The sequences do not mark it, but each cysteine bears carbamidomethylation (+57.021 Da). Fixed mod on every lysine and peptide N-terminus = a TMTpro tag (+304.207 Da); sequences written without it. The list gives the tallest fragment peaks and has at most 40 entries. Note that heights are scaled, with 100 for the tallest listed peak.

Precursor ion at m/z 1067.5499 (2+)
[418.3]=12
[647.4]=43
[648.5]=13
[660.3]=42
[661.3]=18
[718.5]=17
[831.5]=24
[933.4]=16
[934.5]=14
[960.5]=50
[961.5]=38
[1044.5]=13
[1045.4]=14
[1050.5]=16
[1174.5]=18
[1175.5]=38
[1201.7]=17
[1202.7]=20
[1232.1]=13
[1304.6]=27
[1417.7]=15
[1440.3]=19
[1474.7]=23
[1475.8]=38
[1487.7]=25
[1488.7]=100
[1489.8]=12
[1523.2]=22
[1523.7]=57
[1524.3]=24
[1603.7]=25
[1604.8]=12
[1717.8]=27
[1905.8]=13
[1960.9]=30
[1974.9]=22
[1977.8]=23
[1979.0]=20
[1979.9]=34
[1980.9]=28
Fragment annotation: 660.3 = y6, 933.4 = y9 +SAD, 1174.5 = y11 +LQ, 1487.7 = y14 +ALE, 647.4 = b3 +LND, 718.5 = b4 +A, 831.5 = b5 +L, 960.5 = b6 +E, 1201.7 = b8 +LQ, 1474.7 = b11 +SAD, 1603.7 = b12 +E, 1044.5 = y10-NH3, 418.3 = b1 or y4, 648.5 = b3 isotope, 661.3 = y6 isotope, 961.5 = b6 isotope, 1604.8 = b12 isotope
Rank 1: LNDALELQSADELAGDR
How sure: 99%
Modified residues: only the fixed ones | Calculated monoisotopic mass: 2133.0874 Da | Intensity explained: 39% | Protein match: AAA+ ATPase domain-containing protein (KY5_5107c, A0A291QFB1) | Species: Streptomyces formicae | Precursor neutral mass: 2133.085 Da

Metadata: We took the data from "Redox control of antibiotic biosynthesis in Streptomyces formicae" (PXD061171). Source organism: Streptomyces formicae. Recorded for this sample: material: whole-cell biomass; medium: SFM agar; time: 5 days growth. Digested with trypsin. The fragmentation method was CID, and the measurements were made on Orbitrap Eclipse. Fragment masses are of low resolution, good to about 0.5 m/z.